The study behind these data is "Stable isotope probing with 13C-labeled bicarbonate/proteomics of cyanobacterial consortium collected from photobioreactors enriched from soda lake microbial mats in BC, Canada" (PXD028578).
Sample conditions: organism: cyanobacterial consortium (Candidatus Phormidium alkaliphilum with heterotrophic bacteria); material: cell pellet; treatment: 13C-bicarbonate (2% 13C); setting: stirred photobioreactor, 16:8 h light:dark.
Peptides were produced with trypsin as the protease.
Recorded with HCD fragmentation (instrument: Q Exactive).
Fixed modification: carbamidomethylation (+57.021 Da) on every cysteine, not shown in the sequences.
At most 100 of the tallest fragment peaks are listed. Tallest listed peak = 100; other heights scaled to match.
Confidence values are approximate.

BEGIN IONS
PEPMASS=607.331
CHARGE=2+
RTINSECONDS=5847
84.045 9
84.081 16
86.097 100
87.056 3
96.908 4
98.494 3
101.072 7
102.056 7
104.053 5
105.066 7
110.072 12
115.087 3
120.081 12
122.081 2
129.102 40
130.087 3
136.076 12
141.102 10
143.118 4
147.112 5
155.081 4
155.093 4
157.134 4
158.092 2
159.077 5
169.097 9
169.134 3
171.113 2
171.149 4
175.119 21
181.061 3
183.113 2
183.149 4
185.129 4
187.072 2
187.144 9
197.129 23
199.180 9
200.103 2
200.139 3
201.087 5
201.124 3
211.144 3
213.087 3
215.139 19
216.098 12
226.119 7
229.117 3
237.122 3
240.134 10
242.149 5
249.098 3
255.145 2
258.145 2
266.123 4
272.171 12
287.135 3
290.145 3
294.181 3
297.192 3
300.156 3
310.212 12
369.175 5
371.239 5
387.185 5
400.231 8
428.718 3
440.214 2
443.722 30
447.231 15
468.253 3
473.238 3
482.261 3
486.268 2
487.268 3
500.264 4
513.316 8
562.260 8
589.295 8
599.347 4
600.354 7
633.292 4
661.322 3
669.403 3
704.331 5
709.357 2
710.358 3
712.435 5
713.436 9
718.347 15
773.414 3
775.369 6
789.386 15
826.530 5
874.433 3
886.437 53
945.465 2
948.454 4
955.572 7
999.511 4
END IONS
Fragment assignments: [(175.12, "y1"), (447.23, "y4"), (562.26, "y5"), (661.32, "y6"), (718.35, "y7"), (789.39, "y8"), (886.44, "y9"), (443.72, "y9^2+"), (500.26, "y10^2+"), (215.14, "b2"), (158.09, "y1-NH3"), (197.13, "b2-H2O"), (310.21, "b3-H2O"), (187.14, "a2"), (141.10, "int PA-CO"), (159.08, "int GT"), (169.10, "int PA"), (183.15, "int IP-CO"), (211.14, "int IP"), (226.12, "int PAG"), (440.21, "int PAGVD"), (86.10, "imm L/I"), (87.06, "imm N")]
ID: ITIPAGVDNGTR
Certainty: 99%
Other possibilities: nothing close
Calculated mass: 1212.6463 Da
Matched intensity: 48%
Backbone bonds with an ion: 8 of 11
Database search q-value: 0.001
Residues the ladder does not order: I1-T2, N9-T11